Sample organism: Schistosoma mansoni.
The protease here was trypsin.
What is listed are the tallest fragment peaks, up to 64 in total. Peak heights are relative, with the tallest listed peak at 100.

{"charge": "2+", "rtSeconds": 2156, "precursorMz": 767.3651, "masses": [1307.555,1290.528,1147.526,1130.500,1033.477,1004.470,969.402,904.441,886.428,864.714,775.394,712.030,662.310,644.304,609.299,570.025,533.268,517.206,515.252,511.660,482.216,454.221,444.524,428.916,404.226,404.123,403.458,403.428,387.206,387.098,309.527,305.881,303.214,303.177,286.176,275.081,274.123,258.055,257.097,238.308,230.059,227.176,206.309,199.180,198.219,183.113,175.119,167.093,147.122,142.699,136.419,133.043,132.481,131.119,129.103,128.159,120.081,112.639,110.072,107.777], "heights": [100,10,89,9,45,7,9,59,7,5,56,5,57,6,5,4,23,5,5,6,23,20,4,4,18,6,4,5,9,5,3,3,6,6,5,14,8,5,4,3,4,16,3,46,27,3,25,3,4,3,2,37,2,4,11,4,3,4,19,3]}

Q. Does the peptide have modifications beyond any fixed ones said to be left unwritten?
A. Yes. On the peptide: carbamidomethylation on C3.

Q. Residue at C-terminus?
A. Residue: arginine (R).

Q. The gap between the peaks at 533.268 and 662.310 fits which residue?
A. The spacing of 129.042 matches glutamate (E), whose residue mass is 129.043.

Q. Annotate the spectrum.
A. 175.119 (y1 +R), 303.177 (y2 +Q), 404.226 (y3 +T), 533.268 (y4 +E), 662.310 (y5 +E), 775.394 (y6 +L), 904.441 (y7 +E), 1033.477 (y8 +E), 1147.526 (y9 +N), 1307.555 (y10 +C(cam)), 227.176 (b2 +IL), 387.206 (b3 +C(cam)), 1130.500 (b9), 644.304 (y5-H2O), 886.428 (y7-H2O), 1290.528 (y10-NH3), 199.180 (a2), 274.123 (internal LC(cam)), 275.081 (internal C(cam)N), 404.123 (internal C(cam)NE), 517.206 (internal LC(cam)NE), 133.043 (imm. C(cam))

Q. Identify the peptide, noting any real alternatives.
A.
1) ILC(cam)NEELEETQR: confident, 99%

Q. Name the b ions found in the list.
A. b2, b3 and b9.

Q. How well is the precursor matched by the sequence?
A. Theory gives m/z 767.3643; the error is then +1.0 ppm.